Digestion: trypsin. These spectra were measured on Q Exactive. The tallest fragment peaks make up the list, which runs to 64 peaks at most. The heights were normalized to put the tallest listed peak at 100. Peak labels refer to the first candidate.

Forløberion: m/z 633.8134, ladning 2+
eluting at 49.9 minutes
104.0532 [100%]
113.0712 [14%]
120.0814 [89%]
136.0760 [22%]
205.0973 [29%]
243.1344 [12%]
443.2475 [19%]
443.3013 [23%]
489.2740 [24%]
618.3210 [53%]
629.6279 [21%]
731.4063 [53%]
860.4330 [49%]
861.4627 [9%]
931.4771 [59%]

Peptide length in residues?
A total of 12 residues.

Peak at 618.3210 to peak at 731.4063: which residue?
Subtraction gives 113.0853, which matches the residue mass of leucine or isoleucine (L/I) (113.0841).

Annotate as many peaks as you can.
104.0532 is M immonium; 120.0814 is F immonium; 205.0973 is b2; 243.1344 is internal EI; 443.2475 is internal IEVT; 489.2740 is y5; 618.3210 is y6; 731.4063 is y7; 860.4330 is y8; 931.4771 is y9

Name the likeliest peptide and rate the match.
FGMAEIEVTGGR - 99%

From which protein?
Tetratricopeptide repeat protein (HMPREF9195_01450, A0AA87TER6, Treponema medium), residues 128 to 139.